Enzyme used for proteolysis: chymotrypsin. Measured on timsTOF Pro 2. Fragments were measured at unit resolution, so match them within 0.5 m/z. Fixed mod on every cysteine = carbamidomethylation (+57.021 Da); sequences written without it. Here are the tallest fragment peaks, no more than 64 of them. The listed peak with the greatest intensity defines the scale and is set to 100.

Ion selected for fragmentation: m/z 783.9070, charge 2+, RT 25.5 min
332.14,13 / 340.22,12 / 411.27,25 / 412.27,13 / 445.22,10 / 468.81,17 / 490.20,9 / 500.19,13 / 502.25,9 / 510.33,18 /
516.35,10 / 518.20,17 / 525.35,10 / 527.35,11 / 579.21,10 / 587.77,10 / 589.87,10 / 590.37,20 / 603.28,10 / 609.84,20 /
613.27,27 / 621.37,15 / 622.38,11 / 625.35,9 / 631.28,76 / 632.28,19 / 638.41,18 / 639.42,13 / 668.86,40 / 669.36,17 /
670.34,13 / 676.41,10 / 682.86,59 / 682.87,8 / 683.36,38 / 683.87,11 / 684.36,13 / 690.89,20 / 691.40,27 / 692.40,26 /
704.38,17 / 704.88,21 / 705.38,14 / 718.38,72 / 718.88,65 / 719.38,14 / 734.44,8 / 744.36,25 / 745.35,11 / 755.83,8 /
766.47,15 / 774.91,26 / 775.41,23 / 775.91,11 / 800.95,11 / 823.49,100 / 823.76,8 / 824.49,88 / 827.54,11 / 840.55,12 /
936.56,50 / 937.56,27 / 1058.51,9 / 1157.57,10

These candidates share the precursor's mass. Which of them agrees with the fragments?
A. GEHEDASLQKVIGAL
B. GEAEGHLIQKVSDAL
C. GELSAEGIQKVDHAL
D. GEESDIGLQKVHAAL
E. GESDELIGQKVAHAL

Select E (GESDELIGQKVAHAL). Matches (b and y ions) = 7 for A, 7 for B, 6 for C, 15 for D and 20 for E.

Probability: 98%
Labelled peaks: [(340.22, "y_3"), (411.27, "y_4"), (468.81, "y_9 2+"), (490.20, "a_5"), (500.19, "b_5-H2O"), (510.33, "y_5"), (518.20, "b_5"), (525.35, "y_10 2+"), (589.87, "y_11 2+"), (603.28, "a_6"), (613.27, "b_6-H2O"), (621.37, "y_6-NH3"), (631.28, "b_6"), (632.28, "b_6 isotope"), (638.41, "y_6"), (682.86, "b_13 2+"), (690.89, "y_13 2+"), (718.38, "b_14 2+"), (744.36, "b_7"), (745.35, "b_7 isotope"), (766.47, "y_7"), (774.91, "prec-H2O 2+"), (823.49, "y_8"), (936.56, "y_9"), (937.56, "y_9 isotope")]